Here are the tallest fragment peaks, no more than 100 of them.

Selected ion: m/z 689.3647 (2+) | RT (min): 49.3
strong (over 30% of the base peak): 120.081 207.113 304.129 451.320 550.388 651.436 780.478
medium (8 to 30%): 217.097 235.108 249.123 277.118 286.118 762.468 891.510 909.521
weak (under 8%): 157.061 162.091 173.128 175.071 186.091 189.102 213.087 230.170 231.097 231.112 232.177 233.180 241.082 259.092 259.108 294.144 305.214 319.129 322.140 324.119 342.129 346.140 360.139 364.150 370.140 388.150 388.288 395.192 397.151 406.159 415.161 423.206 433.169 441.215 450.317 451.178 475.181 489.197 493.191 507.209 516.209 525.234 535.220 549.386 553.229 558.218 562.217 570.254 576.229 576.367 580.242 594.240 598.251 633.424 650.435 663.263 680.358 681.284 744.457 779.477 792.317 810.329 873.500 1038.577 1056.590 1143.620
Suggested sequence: FSSFEETVK(+304.21)
Probability correct: 0.99
Next best: nothing close
Modified residues: a TMTpro tag on K9 | Formula: C57[13C]7H97N11[15N]2O20 | Theoretical neutral mass: 1376.7148 Da | Precursor error: +0.0 ppm | From protein: Receptor-type tyrosine-protein phosphatase zeta (Ptprz1, Q62656) | Species: Rattus norvegicus | Observed mass: 1376.715 Da | Order not shown by the fragments: F1-S2
Assigned peaks: y1 = 451.32; y2 = 550.39; y3 = 651.44; y4 = 780.48; y5 = 909.52; y6 = 1056.59; y7 = 1143.62; b2 = 235.11; b3 = 322.14; b5 = 598.25; y3-H2O = 633.42; y4-H2O = 762.47; y5-H2O = 891.51; y6-H2O = 1038.58; b2-H2O = 217.10; b3-H2O = 304.13; b5-H2O = 580.24; b7-H2O = 810.33; a2 = 207.11; a3 = 294.14; a5 = 570.25; precursor-H2O²⁺ = 680.36; int(SS-H2O) = 157.06; int(SS) = 175.07; int(ET-H2O) = 213.09; int(ET) = 231.10; int(EE-H2O) = 241.08; int(FE-CO) = 249.12; int(EE) = 259.09; int(FE-H2O) = 259.11; int(FE) = 277.12; int(EET-H2O) = 342.13; int(SFE-H2O) = 346.14; int(EET) = 360.14; int(SFE) = 364.15; int(FEE-H2O) = 388.15; int(FEE) = 406.16; int(SFEE) = 493.19; int(FEET) = 507.21; F immonium = 120.08; intact tag = 305.21

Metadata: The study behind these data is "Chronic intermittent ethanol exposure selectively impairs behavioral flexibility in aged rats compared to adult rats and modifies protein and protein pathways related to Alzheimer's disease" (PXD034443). The sample was sourced from Rattus norvegicus. Sample details: material: hippocampus; time: young adult (8 weeks old at start); tmt mix: ethanol gavage and water gavage rats; fraction: 16. The protein sample was treated with trypsin for digestion. Analysis was carried out on Q Exactive HF.